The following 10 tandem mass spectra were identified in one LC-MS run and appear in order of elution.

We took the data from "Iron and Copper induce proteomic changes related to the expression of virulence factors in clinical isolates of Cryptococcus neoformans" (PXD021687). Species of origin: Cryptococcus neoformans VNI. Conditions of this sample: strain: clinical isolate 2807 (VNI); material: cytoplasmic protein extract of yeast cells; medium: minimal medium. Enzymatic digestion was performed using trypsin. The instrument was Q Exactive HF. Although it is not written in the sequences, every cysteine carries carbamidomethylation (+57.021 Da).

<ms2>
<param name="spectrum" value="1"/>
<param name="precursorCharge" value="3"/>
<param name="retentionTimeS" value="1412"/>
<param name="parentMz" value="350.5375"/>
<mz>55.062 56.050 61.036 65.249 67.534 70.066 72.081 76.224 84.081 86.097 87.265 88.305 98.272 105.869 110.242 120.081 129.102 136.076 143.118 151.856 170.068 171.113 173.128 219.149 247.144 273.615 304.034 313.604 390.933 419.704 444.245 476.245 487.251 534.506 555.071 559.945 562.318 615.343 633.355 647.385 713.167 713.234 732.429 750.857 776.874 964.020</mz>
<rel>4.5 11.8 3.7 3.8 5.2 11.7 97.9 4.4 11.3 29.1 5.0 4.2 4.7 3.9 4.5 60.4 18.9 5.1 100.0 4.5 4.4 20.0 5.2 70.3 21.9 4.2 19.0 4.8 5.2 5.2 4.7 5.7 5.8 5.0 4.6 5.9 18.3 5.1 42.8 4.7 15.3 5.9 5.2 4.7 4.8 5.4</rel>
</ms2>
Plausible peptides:
* AVFVATGKEK (probable)
Share of listed intensity explained: 68%; Bonds covered: 4 of 9; Precursor neutral mass: 1048.591 Da; Order not fixed by the main ion series: A1-V2, T6-K10
Fragment assignments: y5 562.318, y6 633.355, y7 732.429, b2 171.113, y1-18 129.102, y4-17 444.245, y6-18 615.343, a2 143.118, internal VF-28 219.149, internal VF 247.144, imm(V) 72.081, imm(K-17) 84.081, imm(F) 120.081

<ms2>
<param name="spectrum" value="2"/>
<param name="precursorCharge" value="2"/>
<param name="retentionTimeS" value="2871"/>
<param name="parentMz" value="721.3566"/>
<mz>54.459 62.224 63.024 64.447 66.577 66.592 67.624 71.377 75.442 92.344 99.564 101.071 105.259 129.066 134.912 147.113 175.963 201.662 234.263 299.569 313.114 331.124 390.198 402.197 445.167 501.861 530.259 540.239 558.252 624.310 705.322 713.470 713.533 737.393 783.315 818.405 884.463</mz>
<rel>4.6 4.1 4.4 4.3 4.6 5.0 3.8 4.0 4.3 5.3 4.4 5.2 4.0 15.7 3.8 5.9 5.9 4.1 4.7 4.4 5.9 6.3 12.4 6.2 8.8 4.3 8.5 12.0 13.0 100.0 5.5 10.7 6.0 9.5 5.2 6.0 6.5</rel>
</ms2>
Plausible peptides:
* GASDGGIFIPHNEK (secure)
Share of listed intensity explained: 67%; Bonds covered: 8 of 13; Precursor neutral mass: 1440.699 Da; Order not fixed by the main ion series: G1-A2, S3-D4, P10-H11, N12-E13
Fragment assignments: y1 147.113, y3 390.198, y5 624.310, y6 737.393, y7 884.463, b2 129.066, b4 331.124, b6 445.167, b7 558.252, b8 705.322, b9 818.405, b4-18 313.114, b7-18 540.239, a2 101.071, a7 530.259

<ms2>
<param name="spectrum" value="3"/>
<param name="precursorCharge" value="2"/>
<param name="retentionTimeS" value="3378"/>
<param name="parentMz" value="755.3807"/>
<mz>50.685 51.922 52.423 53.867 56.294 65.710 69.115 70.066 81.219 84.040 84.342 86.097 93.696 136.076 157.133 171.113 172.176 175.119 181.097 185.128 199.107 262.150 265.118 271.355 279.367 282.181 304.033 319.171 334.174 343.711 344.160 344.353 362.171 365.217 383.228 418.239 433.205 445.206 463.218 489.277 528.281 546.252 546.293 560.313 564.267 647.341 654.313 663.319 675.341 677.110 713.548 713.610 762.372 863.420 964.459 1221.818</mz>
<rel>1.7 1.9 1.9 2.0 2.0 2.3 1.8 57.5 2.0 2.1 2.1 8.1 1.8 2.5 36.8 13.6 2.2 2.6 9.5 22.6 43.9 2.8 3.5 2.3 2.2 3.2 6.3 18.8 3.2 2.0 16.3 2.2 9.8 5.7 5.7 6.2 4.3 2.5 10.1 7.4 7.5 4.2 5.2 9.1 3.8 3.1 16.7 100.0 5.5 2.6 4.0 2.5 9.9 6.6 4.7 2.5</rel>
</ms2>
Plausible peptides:
* ALPTYTTSDAAVGSR (secure)
Share of listed intensity explained: 88%; Bonds covered: 13 of 14; Precursor neutral mass: 1508.747 Da; Order not fixed by the main ion series: A1-L2
Fragment assignments: y1 175.119, y2 262.150, y3 319.171, y4 418.239, y5 489.277, y6 560.313, y7 675.341, y8 762.372, y9 863.420, y10 964.459, y11^2+ 564.267, y13^2+ 663.319, b2 185.128, b3 282.181, b4 383.228, b5 546.293, b6 647.341, y13-18^2+ 654.313, b4-18 365.217, b5-18 528.281, a2 157.133, internal AV 171.113, internal PT-18 181.097, internal PT 199.107, internal TY 265.118, internal PTY-18 344.160, internal PTY 362.171, internal PTYT 463.218, imm(P) 70.066, imm(L/I) 86.097, imm(Y) 136.076

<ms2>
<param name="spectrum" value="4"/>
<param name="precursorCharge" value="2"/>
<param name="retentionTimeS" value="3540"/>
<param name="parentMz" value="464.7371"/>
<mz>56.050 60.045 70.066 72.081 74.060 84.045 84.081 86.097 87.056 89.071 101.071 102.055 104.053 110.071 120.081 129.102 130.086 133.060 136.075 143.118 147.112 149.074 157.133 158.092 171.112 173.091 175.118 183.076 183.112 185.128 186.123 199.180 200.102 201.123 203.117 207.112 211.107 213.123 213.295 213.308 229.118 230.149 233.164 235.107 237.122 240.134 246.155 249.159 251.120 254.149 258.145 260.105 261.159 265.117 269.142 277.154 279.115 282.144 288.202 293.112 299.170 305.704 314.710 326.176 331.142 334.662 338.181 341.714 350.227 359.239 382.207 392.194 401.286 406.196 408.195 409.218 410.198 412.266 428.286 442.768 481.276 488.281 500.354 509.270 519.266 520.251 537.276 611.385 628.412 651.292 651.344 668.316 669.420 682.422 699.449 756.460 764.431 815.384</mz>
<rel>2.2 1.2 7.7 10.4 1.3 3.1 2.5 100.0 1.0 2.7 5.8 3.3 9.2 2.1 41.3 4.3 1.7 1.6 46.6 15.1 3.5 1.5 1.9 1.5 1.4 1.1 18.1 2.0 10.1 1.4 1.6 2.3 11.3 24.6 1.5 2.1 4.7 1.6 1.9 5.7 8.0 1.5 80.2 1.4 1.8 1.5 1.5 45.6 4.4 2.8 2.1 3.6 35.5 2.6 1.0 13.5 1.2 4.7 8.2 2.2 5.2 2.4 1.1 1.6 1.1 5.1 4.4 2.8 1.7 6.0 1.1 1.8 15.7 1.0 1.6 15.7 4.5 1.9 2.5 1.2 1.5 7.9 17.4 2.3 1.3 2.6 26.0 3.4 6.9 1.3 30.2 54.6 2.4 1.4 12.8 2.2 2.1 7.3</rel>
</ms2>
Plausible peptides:
* LFMQAYR (secure)
Share of listed intensity explained: 57%; Bonds covered: 6 of 6; Precursor neutral mass: 927.460 Da; Order not fixed by the main ion series: none
Fragment assignments: y1 175.118, y2 338.181, y3 409.218, y4 537.276, y4^2+ 269.142, y5 668.316, y5^2+ 334.662, y6 815.384, y6^2+ 408.195, b2 261.159, y1-17 158.092, y4-18 519.266, y5-17 651.292, a2 233.164, internal QA 200.102, internal AY-28 207.112, internal AY 235.107, internal FM-28 251.120, internal MQ 260.105, internal FM 279.115, internal MQA 331.142, imm(Q-17) 84.045, imm(L/I) 86.097, imm(Q) 101.071, imm(M) 104.053, imm(F) 120.081, imm(Y) 136.075
Looks chimeric with: EVAQVLLR (2+), giving b2 229.118, y2 288.202, y3 401.286, y4 500.354, y5 628.412, y6 699.449

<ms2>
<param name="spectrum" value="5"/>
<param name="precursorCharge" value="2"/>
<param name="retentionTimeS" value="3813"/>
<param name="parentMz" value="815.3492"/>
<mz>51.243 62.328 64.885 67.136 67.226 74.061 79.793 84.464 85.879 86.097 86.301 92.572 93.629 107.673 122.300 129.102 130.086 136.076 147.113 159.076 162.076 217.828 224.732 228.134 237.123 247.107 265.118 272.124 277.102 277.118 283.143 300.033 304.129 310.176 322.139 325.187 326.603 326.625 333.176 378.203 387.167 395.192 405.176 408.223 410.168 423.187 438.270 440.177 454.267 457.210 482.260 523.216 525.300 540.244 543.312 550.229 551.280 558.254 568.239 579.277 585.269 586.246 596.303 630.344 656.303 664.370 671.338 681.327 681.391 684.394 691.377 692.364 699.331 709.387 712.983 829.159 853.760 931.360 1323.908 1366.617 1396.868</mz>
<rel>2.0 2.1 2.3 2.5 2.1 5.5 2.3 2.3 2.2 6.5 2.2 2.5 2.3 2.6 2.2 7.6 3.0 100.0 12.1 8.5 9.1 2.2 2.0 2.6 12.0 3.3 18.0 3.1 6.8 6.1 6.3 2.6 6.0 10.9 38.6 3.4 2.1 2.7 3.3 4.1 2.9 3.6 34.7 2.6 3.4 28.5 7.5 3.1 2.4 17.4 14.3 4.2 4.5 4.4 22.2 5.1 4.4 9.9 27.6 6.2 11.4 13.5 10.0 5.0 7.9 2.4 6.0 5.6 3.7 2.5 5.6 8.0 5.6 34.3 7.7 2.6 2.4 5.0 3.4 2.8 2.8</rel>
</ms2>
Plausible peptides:
* TGYTYIDCAQM[+15.9949]YK (secure)
Share of listed intensity explained: 62%; Bonds covered: 10 of 12; Precursor neutral mass: 1628.684 Da; Order not fixed by the main ion series: T1-G2, D7-C8
Fragment assignments: y1 147.113, y2 310.176, y3 457.210, y4 585.269, y5 656.303, y7 931.360, b2 159.076, b3 322.139, b4 423.187, b5 586.246, b6 699.331, y1-18 129.102, y1-17 130.086, y3-17 440.177, b3-18 304.129, b4-18 405.176, b5-18 568.239, b6-18 681.327, a1 74.061, a4 395.192, a5 558.254, a6 671.338, internal YT-28 237.123, internal YT-18 247.107, internal YT 265.118, internal TYI 378.203, imm(L/I) 86.097, imm(Y) 136.076

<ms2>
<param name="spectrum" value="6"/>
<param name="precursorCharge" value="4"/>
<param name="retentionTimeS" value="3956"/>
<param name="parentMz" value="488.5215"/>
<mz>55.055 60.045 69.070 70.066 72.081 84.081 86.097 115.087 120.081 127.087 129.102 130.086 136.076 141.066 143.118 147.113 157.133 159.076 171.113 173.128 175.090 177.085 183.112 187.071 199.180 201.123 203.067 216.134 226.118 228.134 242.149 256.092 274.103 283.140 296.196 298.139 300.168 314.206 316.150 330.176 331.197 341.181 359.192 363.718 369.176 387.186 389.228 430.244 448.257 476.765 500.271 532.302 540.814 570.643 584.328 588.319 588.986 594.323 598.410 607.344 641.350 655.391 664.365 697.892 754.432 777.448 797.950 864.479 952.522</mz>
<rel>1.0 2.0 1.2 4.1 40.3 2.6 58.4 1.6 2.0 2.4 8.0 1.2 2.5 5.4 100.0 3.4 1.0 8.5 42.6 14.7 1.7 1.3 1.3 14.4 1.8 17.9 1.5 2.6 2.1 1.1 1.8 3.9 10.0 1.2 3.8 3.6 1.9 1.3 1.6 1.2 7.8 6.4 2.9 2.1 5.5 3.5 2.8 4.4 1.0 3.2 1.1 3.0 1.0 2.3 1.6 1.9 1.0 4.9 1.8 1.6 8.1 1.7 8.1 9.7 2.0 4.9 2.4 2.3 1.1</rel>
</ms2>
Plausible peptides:
* AVADSLLNSKPEAPKPWK (secure)
Share of listed intensity explained: 84%; Bonds covered: 13 of 17; Precursor neutral mass: 1950.057 Da; Order not fixed by the main ion series: A1-V2, P11-E12, P14-K15, P16-W17
Fragment assignments: y1 147.113, y3 430.244, y5 655.391, y6^2+ 363.718, y8 952.522, y8^2+ 476.765, y9^2+ 540.814, y10^2+ 584.328, y11^2+ 641.350, y12^2+ 697.892, y13^2+ 754.432, y14^2+ 797.950, y14^3+ 532.302, y15^3+ 570.643, y16^3+ 594.323, b2 171.113, b3 242.149, b10^2+ 500.271, y1-18 129.102, y1-17 130.086, a2 143.118, internal AD-28 159.076, internal SL-28 173.128, internal SL-18 183.112, internal AD 187.071, internal SL 201.123, internal DS 203.067, internal SK 216.134, internal LN 228.134, internal ADS-18 256.092, internal ADS 274.103, internal SLL-18 296.196, internal PEA 298.139, internal SLL 314.206, internal DSL 316.150, internal NSK 330.176, internal ADSL 387.186, imm(S) 60.045, imm(P) 70.066, imm(V) 72.081, imm(K-17) 84.081, imm(L/I) 86.097

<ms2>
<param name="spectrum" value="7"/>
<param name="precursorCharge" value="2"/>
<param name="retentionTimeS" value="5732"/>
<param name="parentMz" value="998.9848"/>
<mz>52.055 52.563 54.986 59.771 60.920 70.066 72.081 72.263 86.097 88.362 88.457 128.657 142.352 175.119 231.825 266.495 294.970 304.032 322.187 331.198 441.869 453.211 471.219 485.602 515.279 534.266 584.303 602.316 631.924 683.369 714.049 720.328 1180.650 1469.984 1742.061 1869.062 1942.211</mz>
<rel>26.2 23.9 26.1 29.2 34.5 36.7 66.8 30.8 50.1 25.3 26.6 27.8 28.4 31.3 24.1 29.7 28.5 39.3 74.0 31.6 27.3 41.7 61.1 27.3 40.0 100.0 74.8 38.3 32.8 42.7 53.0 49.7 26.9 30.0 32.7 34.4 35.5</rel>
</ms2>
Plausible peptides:
* SVGSSALVGYAAVDGEPDFR (probable)
Share of listed intensity explained: 43%; Bonds covered: 5 of 19; Precursor neutral mass: 1995.955 Da; Order not fixed by the main ion series: S1-L7, V8-D14, G15-E16, P17-D18
Fragment assignments: y1 175.119, y2 322.187, y4 534.266, y6 720.328, b7 602.316, b6-18 471.219, b7-18 584.303, b8-18 683.369, imm(P) 70.066, imm(V) 72.081, imm(L/I) 86.097

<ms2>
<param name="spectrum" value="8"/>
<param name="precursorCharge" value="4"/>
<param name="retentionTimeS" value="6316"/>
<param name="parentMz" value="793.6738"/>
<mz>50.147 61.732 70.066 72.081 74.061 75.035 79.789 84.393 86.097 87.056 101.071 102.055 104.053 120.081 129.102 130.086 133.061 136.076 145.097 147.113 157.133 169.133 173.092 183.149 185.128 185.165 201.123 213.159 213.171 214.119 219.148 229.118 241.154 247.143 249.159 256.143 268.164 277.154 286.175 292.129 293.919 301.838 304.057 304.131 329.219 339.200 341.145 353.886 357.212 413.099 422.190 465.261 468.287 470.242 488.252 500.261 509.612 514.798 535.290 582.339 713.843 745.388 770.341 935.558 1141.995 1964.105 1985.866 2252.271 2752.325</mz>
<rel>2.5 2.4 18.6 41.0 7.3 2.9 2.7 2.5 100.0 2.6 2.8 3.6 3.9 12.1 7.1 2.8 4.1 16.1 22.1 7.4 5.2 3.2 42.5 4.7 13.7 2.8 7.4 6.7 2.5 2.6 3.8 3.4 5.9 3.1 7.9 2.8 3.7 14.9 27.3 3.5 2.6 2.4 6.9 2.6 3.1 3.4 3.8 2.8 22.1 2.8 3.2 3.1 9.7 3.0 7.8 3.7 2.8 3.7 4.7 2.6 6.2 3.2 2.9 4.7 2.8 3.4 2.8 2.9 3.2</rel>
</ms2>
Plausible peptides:
* TALAMGADTGIHITTPENTIVEPLSVAHAIK (probable)
Share of listed intensity explained: 69%; Bonds covered: 8 of 30; Precursor neutral mass: 3170.666 Da; Order not fixed by the main ion series: T1-A2, G6-I20, V21-E22, P23-A27, H28-I30
Fragment assignments: y1 147.113, y1^2+ 74.061, y4 468.287, y9 935.558, y11^2+ 582.339, b2 173.092, b3 286.175, b4 357.212, b5 488.252, y1-18 129.102, y1-17 130.086, b3-18 268.164, b4-18 339.200, b5-18 470.242, a2 145.097, a4 329.219, internal AL-28 157.133, internal AL 185.128, internal IV-28 185.165, internal LS 201.123, internal IV 213.159, internal VE 229.118, internal PEN 341.145, imm(P) 70.066, imm(V) 72.081, imm(L/I) 86.097, imm(N) 87.056, imm(E) 102.055, imm(M) 104.053

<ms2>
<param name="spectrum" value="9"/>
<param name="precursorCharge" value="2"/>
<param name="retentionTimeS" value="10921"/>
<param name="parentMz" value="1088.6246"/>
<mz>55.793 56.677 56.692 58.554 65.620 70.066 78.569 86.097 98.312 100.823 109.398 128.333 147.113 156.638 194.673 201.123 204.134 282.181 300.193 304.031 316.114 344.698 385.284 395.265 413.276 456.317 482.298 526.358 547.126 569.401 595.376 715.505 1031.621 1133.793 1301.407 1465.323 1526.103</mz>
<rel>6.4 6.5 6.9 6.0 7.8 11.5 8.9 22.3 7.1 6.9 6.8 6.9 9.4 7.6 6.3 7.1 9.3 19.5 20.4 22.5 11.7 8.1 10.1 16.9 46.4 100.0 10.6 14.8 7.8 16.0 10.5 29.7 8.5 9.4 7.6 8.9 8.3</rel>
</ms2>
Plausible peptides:
* ISVLLSAQDLEQYFLPIVK (probable)
Share of listed intensity explained: 55%; Bonds covered: 7 of 18; Precursor neutral mass: 2175.235 Da; Order not fixed by the main ion series: I1-S2, S6-F14, P16-V18
Fragment assignments: y1 147.113, y4 456.317, y5 569.401, b2 201.123, b3 300.193, b4 413.276, b5 526.358, b3-18 282.181, b4-18 395.265, b6-18 595.376, imm(P) 70.066, imm(L/I) 86.097

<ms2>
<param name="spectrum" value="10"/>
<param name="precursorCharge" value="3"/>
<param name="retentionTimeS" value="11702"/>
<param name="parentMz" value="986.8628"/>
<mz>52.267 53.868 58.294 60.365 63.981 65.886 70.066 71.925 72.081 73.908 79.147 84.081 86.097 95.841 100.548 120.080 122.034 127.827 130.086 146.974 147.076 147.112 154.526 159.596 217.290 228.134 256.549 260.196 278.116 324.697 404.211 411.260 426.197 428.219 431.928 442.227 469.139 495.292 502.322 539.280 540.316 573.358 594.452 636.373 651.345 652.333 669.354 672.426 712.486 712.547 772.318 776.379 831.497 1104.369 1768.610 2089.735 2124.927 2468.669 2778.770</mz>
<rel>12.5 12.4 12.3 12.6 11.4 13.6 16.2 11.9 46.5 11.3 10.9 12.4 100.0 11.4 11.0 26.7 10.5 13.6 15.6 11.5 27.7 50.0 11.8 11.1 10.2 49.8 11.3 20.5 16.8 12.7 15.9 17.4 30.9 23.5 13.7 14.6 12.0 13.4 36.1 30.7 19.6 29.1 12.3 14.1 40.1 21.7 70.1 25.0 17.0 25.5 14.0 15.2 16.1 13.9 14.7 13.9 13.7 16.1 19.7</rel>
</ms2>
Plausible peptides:
* INPSGTVPTLVVGNDTFTDSISAVAEIIK (probable)
Share of listed intensity explained: 51%; Bonds covered: 7 of 28; Precursor neutral mass: 2957.567 Da; Order not fixed by the main ion series: I1-N2, P3-V7, P8-A23, E26-I27
Fragment assignments: y1 147.112, y2 260.196, y4 502.322, y5 573.358, y6 672.426, b2 228.134, b7 669.354, y1-17 130.086, b7-18 651.345, b7-17 652.333, internal VPTL 411.260, internal PSGTV 442.227, internal PSGTVP 539.280, imm(P) 70.066, imm(V) 72.081, imm(K-17) 84.081, imm(L/I) 86.097, imm(F) 120.080